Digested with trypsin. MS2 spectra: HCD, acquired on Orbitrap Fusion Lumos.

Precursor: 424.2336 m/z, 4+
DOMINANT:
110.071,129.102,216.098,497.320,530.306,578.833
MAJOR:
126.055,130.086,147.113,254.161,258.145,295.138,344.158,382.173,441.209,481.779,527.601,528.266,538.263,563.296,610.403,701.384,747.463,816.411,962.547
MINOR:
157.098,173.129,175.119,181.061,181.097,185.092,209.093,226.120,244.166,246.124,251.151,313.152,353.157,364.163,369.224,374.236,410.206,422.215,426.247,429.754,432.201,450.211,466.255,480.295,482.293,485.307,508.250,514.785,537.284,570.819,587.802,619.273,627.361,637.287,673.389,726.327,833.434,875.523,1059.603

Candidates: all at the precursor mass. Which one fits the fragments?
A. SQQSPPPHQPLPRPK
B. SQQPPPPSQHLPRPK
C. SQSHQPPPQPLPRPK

Option: B; peptide: SQQPPPPSQHLPRPK.

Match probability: 99%
Annotation: 110.071 -> imm(H); 129.102 -> y1-H2O; 130.086 -> y1-NH3; 147.113 -> y1; 157.098 -> PS-CO internal; 185.092 -> PS internal; 216.098 -> b2; 226.120 -> QP internal; 244.166 -> y2; 251.151 -> HL internal; 254.161 -> PR internal; 295.138 -> PSQ-H2O internal; 313.152 -> PSQ internal; 344.158 -> b3; 353.157 -> SQH internal; 374.236 -> y6^2+; 410.206 -> PPSQ internal; 429.754 -> y7-NH3^2+; 441.209 -> b4; 450.211 -> PSQH internal; 480.295 -> y4-NH3; 481.779 -> y8^2+; 497.320 -> y4; 530.306 -> y9^2+; 538.263 -> b5; 563.296 -> PSQHL internal; 578.833 -> y10^2+; 610.403 -> y5; 627.361 -> y11^2+; 747.463 -> y6; 875.523 -> y7; 962.547 -> y8; 1059.603 -> y9